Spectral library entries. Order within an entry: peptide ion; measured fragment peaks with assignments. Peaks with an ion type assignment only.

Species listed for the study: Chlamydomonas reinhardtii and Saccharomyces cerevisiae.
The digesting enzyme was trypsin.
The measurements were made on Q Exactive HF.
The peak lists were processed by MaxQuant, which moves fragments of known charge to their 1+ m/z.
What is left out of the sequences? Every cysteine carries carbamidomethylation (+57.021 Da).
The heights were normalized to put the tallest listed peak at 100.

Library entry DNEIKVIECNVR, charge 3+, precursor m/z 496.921
```
#1 112.087|6.3% "Imm-R-NH3"
#2 133.043|8.3% "Imm-C(cam)"
#3 158.093|6.8% "y1-NH3"
#4 175.119|46.4% "y1"
#5 202.083|10.0% "a2"
#6 212.067|10.6% "b2-H2O"
#7 213.051|15.1% "b2-NH3"
#8 230.078|29.3% "b2"
#9 274.187|10.8% "y2"
#10 341.257|7.7% "IKV internal"
#11 342.093|6.3% "b3-NH3"
#12 359.117|15.1% "b3"
#13 371.202|9.7% "y3-NH3"
#14 388.230|57.9% "y3"
#15 455.178|13.5% "b4-NH3"
#16 472.205|6.3% "b4"
#17 531.236|6.2% "y4-NH3"
#18 548.260|85.8% "y4"
#19 565.821|6.0% "y9^2+"
#20 621.343|4.9% "y10-H2O^2+"
#21 659.291|24.9% "y5-H2O"
#22 677.304|100.0% "y5"
#23 682.342|34.5% "b6-NH3"
#24 699.368|15.0% "b6"
#25 790.386|78.8% "y6"
#26 889.457|61.9% "y7"
#27 1017.552|46.0% "y8"
```
How sure: 99%